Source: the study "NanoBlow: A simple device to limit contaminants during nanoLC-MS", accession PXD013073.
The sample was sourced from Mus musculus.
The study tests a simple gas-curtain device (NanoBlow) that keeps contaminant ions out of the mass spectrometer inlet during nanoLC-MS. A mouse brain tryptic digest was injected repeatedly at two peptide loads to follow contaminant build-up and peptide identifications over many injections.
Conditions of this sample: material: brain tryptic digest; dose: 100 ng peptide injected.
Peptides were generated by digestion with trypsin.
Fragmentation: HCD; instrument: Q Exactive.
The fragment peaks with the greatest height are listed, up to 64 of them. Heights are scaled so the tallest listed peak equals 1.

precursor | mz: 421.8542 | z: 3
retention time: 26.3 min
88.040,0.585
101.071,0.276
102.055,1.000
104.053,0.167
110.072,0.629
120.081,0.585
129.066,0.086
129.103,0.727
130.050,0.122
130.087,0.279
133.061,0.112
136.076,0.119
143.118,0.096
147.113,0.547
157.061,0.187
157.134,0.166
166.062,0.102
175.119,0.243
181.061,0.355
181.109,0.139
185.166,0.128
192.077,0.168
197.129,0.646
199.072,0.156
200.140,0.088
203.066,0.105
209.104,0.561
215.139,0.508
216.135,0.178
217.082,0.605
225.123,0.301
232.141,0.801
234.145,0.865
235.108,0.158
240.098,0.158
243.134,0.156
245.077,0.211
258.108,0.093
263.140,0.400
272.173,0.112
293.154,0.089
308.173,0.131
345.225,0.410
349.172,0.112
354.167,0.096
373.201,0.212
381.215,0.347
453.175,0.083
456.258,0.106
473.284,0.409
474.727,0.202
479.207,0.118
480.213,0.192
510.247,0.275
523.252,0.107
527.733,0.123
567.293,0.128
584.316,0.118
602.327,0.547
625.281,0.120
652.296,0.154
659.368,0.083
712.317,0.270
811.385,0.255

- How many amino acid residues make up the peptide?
  The peptide has 11 residues.

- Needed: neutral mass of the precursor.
  1262.541 Da, i.e. (m/z − 1.00728) × 3.

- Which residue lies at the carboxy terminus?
  That is lysine (K).

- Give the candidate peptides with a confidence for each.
  DEAHVSDEFSK [99%]

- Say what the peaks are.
  147.113 y1+, 234.145 y2+, 381.215 y3+, 625.281 y5+, 712.317 y6+, 811.385 y7+, 474.727 y8++, 245.077 b2+, 453.175 b4+, 129.103 y1-H2O+, 130.087 y1-NH3+, 216.135 y2-H2O+, 88.040 a1+, 217.082 a2+, 308.173 int(AHV), 102.055 E immonium, 110.072 H immonium, 120.081 F immonium

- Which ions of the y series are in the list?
  y1, y2, y3, y5, y6, y7 and y8.